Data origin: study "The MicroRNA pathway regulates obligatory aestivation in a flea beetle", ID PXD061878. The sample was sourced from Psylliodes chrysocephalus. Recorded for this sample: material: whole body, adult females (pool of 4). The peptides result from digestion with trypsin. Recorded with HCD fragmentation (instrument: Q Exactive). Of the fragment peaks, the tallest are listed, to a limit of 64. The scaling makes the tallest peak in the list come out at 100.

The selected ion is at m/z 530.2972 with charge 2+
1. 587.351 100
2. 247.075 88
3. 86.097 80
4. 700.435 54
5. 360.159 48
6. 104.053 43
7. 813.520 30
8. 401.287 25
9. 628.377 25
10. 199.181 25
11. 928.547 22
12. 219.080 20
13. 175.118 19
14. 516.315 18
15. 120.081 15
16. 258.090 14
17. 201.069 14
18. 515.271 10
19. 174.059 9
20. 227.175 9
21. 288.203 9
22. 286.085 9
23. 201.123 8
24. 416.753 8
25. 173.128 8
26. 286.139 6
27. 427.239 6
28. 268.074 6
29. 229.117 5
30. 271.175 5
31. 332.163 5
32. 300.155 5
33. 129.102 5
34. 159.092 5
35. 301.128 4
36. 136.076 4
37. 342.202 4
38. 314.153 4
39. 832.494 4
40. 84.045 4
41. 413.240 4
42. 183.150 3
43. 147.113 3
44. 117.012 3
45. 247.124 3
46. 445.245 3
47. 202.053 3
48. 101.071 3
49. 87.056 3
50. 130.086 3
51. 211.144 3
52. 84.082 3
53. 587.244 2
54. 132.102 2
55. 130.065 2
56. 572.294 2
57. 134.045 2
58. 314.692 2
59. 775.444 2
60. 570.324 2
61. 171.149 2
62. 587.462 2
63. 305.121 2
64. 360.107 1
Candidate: MDLIADLLR - high
Mods: none
Chemical formula: C46H82N12O14S
Monoisotopic mass: 1058.5794 Da
Error: +0.4 ppm
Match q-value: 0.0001
Residues the ladder does not order: none
Interpreted peaks:
86.097	immonium L/I
104.053	immonium M
175.118	y1
199.181	internal-LI-CO
201.123	internal-DL-CO
219.080	a2
227.175	internal-LI
229.117	internal-DL
247.075	b2
271.175	y2-NH3
288.203	y2
300.155	internal-IAD
332.163	a3
342.202	internal-DLI
360.159	b3
401.287	y3
413.240	internal-DLIA
516.315	y4
570.324	y5-NH3
587.351	y5
700.435	y6
813.520	y7
928.547	y8